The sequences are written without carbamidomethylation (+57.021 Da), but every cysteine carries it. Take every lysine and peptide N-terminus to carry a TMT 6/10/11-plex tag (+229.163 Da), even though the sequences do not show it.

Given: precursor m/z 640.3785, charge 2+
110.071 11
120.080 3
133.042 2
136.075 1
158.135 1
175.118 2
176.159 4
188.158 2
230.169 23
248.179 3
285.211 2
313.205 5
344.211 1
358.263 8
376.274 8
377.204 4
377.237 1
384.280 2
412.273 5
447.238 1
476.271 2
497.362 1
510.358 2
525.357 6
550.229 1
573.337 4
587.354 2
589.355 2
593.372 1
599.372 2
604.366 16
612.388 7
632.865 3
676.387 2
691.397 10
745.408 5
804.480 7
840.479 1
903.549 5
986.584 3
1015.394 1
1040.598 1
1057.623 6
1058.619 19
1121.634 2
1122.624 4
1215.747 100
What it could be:
- M(ox)VLSPMK - 99%
Mods: oxidation on M1
Precursor mass error: -1.6 ppm
Matched intensity: 35%
Bonds covered: 5 of 6
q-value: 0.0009
From protein: Enoyl reductase (ER) domain-containing protein (NEMVEDRAFT_v1g86996, A7RMP3)
Taxon: Nematostella vectensis
Measured neutral mass: 1278.742 Da
Order not shown by the fragments: P5-M6
Annotation: 376.274 -> y1 +K | 604.366 -> y3 +PM | 691.397 -> y4 +S | 804.480 -> y5 +L | 903.549 -> y6 +V | 377.204 -> b1 +M(ox) | 476.271 -> b2 +V | 589.355 -> b3 +L | 676.387 -> b4 +S | 358.263 -> y1-H2O | 412.273 -> b2-CH4SO | 525.357 -> b3-CH4SO | 612.388 -> b4-CH4SO | 840.479 -> b6-CH4SO | 230.169 -> tag ion

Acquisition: Source species: Nematostella vectensis. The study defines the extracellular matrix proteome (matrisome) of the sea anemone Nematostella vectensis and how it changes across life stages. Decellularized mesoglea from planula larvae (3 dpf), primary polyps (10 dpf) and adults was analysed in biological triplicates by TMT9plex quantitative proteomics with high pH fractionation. The sample: material: decellularized mesoglea (extracellular matrix). For digestion, trypsin was used. Data were collected on Q Exactive.